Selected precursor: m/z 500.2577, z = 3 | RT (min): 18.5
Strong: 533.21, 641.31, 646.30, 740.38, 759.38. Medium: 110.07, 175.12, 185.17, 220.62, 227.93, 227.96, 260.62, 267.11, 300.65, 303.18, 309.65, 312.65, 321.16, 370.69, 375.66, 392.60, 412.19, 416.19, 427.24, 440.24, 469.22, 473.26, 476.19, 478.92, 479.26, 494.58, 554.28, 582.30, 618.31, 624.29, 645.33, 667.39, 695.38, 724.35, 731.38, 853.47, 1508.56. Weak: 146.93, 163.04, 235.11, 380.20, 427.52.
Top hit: RGM(ox)DGILVSNHGAR [very strong, 99%]
Intensity explained: 75% | Bonds covered: 9 of 13 | Order not shown by the fragments: R1-D4, G12-A13
Identified fragments:
* 110.07 = imm(H)
* 175.12 = y1
* 220.62 = y4^2
* 267.11 = b5^2
* 303.18 = y3
* 321.16 = y6^2
* 370.69 = y7^2
* 380.20 = b7^2
* 412.19 = b4-CH4SO
* 427.24 = y8^2
* 440.24 = y4
* 469.22 = b5-CH4SO
* 476.19 = b4
* 478.92 = precursor-CH4SO^3
* 494.58 = precursor-NH3^3
* 533.21 = b5
* 554.28 = y5
* 582.30 = b6-CH4SO
* 618.31 = b12-H2O^2
* 624.29 = y6-NH3
* 641.31 = y6
* 646.30 = b6
* 695.38 = b7-CH4SO
* 740.38 = y7
* 759.38 = b7
* 853.47 = y8

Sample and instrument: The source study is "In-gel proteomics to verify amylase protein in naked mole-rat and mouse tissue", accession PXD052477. The study covers Mus musculus and Heterocephalus glaber. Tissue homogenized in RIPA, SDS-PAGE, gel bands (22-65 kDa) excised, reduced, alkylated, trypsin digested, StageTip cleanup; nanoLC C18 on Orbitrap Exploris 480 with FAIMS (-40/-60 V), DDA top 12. The sample: extract: in-gel tryptic digest. The protease here was trypsin. Tandem mass spectra were obtained on Orbitrap Exploris 480 by means of HCD fragmentation.